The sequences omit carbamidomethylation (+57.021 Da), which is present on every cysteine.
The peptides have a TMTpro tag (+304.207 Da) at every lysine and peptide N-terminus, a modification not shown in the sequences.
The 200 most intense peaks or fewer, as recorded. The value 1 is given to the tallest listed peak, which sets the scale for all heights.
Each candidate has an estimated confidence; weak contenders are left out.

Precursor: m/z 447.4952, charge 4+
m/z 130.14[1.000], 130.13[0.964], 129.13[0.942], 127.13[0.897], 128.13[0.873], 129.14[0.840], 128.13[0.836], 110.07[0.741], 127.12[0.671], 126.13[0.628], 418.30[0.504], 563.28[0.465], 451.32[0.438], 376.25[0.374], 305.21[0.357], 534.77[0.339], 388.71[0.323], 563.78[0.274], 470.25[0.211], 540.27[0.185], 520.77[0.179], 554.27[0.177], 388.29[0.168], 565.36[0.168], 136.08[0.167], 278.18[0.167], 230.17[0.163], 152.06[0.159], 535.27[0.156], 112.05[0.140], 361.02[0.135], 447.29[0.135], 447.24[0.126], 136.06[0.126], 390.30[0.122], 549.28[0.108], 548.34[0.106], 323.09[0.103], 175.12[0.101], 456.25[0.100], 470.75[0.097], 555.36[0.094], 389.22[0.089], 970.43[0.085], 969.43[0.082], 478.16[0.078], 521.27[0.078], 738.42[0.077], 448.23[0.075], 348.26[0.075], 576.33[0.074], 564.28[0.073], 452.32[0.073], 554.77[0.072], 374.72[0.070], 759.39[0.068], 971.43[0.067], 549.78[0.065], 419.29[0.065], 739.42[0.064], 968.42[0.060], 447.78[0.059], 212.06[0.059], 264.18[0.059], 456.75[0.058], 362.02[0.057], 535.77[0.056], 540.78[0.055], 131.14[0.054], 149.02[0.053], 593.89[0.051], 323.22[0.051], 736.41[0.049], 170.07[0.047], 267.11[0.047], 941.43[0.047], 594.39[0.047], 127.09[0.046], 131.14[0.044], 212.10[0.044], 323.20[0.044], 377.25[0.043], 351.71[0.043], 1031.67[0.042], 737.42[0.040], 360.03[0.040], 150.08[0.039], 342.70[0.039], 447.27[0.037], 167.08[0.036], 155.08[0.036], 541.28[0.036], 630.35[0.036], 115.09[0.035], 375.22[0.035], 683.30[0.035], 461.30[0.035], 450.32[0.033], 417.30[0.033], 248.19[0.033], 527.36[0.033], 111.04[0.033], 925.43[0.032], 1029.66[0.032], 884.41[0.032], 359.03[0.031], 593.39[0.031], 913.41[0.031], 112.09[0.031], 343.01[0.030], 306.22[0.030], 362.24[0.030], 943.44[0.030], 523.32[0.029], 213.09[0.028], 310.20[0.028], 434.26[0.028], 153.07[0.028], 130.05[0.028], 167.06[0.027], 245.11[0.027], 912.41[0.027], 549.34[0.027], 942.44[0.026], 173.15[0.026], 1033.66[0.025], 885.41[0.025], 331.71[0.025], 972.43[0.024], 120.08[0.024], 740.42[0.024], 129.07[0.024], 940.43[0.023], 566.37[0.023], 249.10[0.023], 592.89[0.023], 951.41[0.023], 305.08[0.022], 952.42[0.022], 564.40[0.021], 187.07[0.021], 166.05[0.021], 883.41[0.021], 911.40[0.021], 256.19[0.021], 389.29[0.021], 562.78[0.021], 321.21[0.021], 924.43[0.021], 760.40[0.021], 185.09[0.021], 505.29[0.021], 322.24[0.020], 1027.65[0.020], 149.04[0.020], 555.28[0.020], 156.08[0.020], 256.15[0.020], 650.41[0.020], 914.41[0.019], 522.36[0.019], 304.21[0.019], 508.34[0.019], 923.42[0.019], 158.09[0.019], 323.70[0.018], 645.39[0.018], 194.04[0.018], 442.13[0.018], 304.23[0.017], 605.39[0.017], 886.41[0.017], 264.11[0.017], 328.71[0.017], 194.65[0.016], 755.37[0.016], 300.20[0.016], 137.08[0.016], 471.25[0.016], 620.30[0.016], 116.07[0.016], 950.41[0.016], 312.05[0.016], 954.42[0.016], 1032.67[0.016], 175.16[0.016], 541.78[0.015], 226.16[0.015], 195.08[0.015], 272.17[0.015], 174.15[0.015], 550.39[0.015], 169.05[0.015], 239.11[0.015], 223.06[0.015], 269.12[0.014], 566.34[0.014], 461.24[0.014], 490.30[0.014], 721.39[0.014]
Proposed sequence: GREEYEGPNK
Est. probability: 0.99
PTMs: only the fixed ones
Molecular formula: C65[13C]14H125N17[15N]4O25
Mass error: +0.6 ppm
Explained intensity: 59%
Bond coverage: 7 of 9
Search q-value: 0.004
Protein: Splicing factor, proline- and glutamine-rich (SFPQ, P23246)
Protein's organism: Homo sapiens
Precursor neutral mass: 1785.952 Da
Order taken from the database: R2-E4
Labelled peaks: 112.09 Imm-R-NH3, 126.13 tag reporter, 127.12 tag reporter, 127.13 tag reporter, 128.13 tag reporter, 128.13 tag reporter, 129.13 tag reporter, 129.14 tag reporter, 130.13 tag reporter, 130.14 tag reporter, 131.14 tag reporter, 131.14 tag reporter, 136.08 Imm-Y, 137.08 Imm-Y isotope, 226.16 y(1)++, 269.12 int. GPN, 305.21 tag ion, 306.22 tag ion isotope, 323.20 y(3)-NH3++, 323.70 y(3)-NH3++ isotope, 331.71 y(3)++, 351.71 y(4)-NH3++, 362.24 b(1)+, 388.71 b(4)++, 389.22 b(4)++ isotope, 451.32 y(1)+, 452.32 y(1)+ isotope, 461.24 b(5)-H2O++, 470.25 b(5)++, 470.75 b(5)++ isotope, 471.25 b(5)++ 2nd isotope, 534.77 b(6)++, 535.27 b(6)++ isotope, 535.77 b(6)++ 2nd isotope, 548.34 y(2)-NH3+, 549.34 y(2)-NH3+ isotope, 554.27 b(7)-H2O++, 554.77 b(7)-H2O++ isotope, 555.28 b(7)-H2O++ 2nd isotope, 563.28 b(7)++, 563.78 b(7)++ isotope, 564.28 b(7)++ 2nd isotope, 565.36 y(2)+, 566.37 y(2)+ isotope, 630.35 b(3)-NH3+, 645.39 y(3)-NH3+, 759.39 b(4)-NH3+, 760.40 b(4)-NH3+ isotope

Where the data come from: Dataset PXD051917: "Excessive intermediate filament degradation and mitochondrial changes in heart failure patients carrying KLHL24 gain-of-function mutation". The sample material stems from Homo sapiens. Peptides were produced with trypsin as the protease. These are HCD spectra acquired on Orbitrap Exploris 480.